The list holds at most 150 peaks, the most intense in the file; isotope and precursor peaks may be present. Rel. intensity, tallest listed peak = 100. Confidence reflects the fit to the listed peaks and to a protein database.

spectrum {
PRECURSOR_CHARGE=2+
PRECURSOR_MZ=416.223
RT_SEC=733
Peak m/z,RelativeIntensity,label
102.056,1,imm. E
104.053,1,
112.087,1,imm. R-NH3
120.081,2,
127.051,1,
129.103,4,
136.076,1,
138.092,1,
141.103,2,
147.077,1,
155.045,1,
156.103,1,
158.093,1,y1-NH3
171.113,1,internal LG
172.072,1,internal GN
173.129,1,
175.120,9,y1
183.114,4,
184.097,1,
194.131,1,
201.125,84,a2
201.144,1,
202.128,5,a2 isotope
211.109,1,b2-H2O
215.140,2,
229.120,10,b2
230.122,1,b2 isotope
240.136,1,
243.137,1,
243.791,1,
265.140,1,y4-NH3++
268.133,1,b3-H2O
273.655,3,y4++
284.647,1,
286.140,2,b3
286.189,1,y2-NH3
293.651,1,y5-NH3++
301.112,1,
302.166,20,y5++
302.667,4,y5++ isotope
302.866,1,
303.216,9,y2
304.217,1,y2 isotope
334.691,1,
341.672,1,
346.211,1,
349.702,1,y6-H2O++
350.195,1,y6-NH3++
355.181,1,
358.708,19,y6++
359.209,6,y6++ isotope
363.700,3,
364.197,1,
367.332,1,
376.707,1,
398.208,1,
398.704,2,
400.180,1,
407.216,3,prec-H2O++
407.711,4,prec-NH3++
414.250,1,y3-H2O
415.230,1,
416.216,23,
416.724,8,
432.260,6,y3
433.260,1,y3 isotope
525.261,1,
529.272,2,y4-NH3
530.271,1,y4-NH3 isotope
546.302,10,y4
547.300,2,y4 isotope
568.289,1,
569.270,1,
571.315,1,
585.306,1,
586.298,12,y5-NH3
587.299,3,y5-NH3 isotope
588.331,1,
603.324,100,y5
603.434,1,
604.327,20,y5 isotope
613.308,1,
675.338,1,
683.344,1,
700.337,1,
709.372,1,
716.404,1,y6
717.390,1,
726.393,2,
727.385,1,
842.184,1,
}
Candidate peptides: {"DLGNEKR": 0.99}
Modifications: none; Intensity explained: 80%; Cleavages seen: 6 of 6; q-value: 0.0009; Termini: one end was not made by the enzyme

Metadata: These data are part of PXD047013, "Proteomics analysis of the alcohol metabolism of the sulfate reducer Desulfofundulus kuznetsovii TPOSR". Sample from Desulfofundulus sp. TPOSR. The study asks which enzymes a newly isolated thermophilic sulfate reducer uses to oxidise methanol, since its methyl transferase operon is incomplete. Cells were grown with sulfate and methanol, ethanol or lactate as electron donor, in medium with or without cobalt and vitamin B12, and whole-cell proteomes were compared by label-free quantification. Recorded for this sample: strain: TPOSR (DSM 110707); genome: GCF_011393055.1; material: cells; treatment: methanol (20 mM) as electron donor; time: mid-exponential phase. The protease here was trypsin. Spectra were recorded on Orbitrap Exploris 480 using HCD fragmentation.